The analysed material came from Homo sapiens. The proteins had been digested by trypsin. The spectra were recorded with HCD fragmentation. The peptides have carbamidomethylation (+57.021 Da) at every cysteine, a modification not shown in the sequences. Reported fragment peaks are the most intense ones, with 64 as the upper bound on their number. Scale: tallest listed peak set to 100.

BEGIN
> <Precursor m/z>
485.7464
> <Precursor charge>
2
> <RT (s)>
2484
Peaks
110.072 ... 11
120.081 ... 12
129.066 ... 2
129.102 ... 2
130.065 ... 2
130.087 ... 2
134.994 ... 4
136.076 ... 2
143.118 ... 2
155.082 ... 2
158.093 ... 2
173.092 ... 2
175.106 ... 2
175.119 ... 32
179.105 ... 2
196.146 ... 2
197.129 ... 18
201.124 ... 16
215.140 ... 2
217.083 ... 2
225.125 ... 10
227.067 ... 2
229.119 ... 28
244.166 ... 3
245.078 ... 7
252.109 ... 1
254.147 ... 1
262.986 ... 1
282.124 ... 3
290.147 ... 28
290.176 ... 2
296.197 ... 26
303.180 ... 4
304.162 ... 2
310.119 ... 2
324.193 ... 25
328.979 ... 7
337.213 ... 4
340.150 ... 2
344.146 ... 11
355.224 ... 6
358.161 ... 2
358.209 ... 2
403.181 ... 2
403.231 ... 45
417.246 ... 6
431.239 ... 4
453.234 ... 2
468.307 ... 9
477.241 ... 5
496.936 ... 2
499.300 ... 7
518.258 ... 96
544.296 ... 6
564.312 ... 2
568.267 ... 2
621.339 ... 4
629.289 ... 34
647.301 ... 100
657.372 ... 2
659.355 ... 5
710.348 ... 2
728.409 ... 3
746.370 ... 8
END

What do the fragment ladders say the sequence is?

The uncharged mass of the precursor at m/z 485.7464 (2+) is 969.478 Da.

We read the y series from the C-terminus, starting from water plus a proton (19.018):
y1 175.119: +156.101 = R
y2 290.147: +115.028 = D
y3 403.231: +113.084 = L/I
y4 518.258: +115.027 = D
y5 647.301: +129.043 = E
y6 746.370: +99.069 = V
Subtract the last y ion from the whole peptide (MH+): 224.12 = a gap that this step does not resolve

The b ladder begins at 1.007 (a proton) and is read from the N-terminus:
b? 225.125: +224.118 = a gap that this step does not resolve
b? 324.193: +99.068 = V
b? 453.234: +129.041 = E
b? 568.267: +115.033 = D
Taking water and the last b ion from MH+ leaves 384.21 = a gap that this step does not resolve

Sequence with mass gaps: <224.118>VEDLDR. Any L could be I.

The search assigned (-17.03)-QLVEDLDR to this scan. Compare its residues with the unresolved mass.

224.118 Da is (-17.03)-QL, whose residues add up to 224.116.
Total: 969.477 Da calculated, 969.478 Da from the precursor.

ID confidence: 99%
Labelled peaks:
- y1-17, 158.09
- y1, 175.12
- a2, 197.13
- internal VE-28, 201.12
- internal ED-28, 217.08
- b2, 225.13
- internal ED-18, 227.07
- internal VE, 229.12
- internal ED, 245.08
- y2, 290.15
- a3, 296.20
- b3, 324.19
- internal EDL-18, 340.15
- internal VED, 344.15
- internal EDL, 358.16
- y3, 403.23
- b4, 453.23
- y4, 518.26
- b5, 568.27
- y5-18, 629.29
- y5, 647.30
- y6, 746.37